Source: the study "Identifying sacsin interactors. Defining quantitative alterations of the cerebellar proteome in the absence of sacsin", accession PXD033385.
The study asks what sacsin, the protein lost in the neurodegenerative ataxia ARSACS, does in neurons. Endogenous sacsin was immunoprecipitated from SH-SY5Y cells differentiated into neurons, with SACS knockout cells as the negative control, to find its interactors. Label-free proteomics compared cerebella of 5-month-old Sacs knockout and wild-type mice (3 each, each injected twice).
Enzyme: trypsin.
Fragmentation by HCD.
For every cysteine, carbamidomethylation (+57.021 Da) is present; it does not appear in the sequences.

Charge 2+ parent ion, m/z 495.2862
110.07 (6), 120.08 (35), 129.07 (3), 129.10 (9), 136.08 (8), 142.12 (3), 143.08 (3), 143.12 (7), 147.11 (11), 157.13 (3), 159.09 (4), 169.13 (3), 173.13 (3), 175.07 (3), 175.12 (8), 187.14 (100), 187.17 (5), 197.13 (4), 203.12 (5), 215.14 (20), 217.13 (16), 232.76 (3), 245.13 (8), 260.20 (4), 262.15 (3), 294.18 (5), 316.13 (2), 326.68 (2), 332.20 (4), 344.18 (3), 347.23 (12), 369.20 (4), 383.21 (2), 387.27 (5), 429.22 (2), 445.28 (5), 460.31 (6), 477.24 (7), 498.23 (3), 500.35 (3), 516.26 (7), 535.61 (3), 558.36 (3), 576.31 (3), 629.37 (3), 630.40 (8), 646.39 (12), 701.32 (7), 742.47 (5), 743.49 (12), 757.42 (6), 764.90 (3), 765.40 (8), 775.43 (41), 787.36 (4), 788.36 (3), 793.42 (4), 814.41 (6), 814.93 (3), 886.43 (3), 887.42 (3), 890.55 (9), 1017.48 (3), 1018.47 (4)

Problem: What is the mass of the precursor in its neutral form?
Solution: Multiplying (m/z − 1.00728) by 2 gives a neutral mass of 988.558 Da.

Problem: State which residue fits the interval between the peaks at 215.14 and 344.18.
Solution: The peaks are 129.04 apart, matching glutamate (E) with residue mass 129.04.

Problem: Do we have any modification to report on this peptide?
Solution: Nope.

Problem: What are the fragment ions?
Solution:
147.11: y1
260.20: y2
347.23: y3
460.31: y4
646.39: y5
775.43: y6
215.14: b2
344.18: b3
129.10: y1-H2O
629.37: y5-NH3
757.42: y6-H2O
197.13: b2-H2O
187.14: a2
316.13: int(EW)
159.09: imm. W

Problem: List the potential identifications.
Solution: TLEWLSLK
Estimated confidence: firm

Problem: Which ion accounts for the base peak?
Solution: It is a2 at m/z 187.14: the first 2 residues (TL), charge 1+, minus CO.

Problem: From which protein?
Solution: Phosphatidylserine synthase 2 (PTDSS2, Q9BVG9, Homo sapiens), residues 264 to 271; number of other genes with the same peptide: 1.

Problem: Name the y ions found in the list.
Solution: y1, y2, y3, y4, y5 and y6.

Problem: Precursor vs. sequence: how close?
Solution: From the calculated m/z, 495.2869, an error of -1.5 ppm follows.